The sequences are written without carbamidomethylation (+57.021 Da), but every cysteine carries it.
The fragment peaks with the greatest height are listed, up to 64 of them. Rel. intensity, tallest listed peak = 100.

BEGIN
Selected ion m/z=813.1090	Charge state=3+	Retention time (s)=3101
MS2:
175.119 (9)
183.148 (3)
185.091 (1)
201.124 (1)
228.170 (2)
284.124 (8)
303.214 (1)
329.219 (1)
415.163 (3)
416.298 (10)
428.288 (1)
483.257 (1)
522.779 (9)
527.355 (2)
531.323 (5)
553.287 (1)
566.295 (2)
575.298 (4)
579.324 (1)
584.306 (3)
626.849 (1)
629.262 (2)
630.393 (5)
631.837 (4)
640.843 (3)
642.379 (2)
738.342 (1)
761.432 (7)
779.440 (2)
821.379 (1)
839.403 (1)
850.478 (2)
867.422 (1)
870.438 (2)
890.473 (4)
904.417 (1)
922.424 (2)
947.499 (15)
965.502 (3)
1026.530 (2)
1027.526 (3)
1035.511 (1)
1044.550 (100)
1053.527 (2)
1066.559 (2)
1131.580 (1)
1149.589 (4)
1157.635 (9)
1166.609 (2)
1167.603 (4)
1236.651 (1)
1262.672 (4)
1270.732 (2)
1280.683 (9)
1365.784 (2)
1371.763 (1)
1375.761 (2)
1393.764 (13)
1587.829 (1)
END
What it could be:
#1 KVTVVDHADTTLLPGEMVDLKR (confident, 99%)
Modifications: none | Elemental formula: C106H181N29O34S | Theoretical neutral mass: 2436.3046 Da | Precursor error: +0.2 ppm | Share of listed intensity explained: 91% | Backbone bonds with an ion: 20 of 21 | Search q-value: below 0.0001 | Protein: DNA-directed RNA polymerase subunit beta' (rpoC, A0AAJ5VCT3) | Position in protein: 1137-1158 | Observed mass: 2436.305 Da | Order not fixed by the main ion series: K1-V2
Matched peaks: 1044.550 -> y9, 947.499 -> y8, 1393.764 -> b13, 416.298 -> y3, 1280.683 -> b12, 522.779 -> y9++, 1157.635 -> y10, 175.119 -> y1, 284.124 -> int PGE, 761.432 -> y6, 630.393 -> y5, 531.323 -> y4, 890.473 -> y7, 1167.603 -> b11, 575.298 -> b11-H2O++, 1262.672 -> b12-H2O, 631.837 -> b12-H2O++, 1149.589 -> b11-H2O, 415.163 -> int PGEM, 584.306 -> b11++, 1027.526 -> y9-NH3, 640.843 -> b12++, 965.502 -> b9, 1270.732 -> y11, 228.170 -> b2, 1026.530 -> y9-H2O, 629.262 -> int PGEMVD, 1066.559 -> b10, 527.355 -> b5, 850.478 -> b8, 779.440 -> b7, 1375.761 -> b13-H2O, 642.379 -> b6, 201.124 -> int VT, 303.214 -> y2, 626.849 -> y11-H2O++, 329.219 -> b3, 579.324 -> y10++, 483.257 -> b9++, 1587.829 -> y14, 428.288 -> b4, 1371.763 -> y12

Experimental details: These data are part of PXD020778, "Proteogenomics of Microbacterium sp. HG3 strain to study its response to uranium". The sample was prepared from Microbacterium sp. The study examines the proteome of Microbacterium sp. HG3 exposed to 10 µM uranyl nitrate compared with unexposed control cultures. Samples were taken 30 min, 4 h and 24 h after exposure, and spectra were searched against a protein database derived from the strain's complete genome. Sample conditions: strain: HG3. Digestion: trypsin. MS instrument: Q Exactive HF.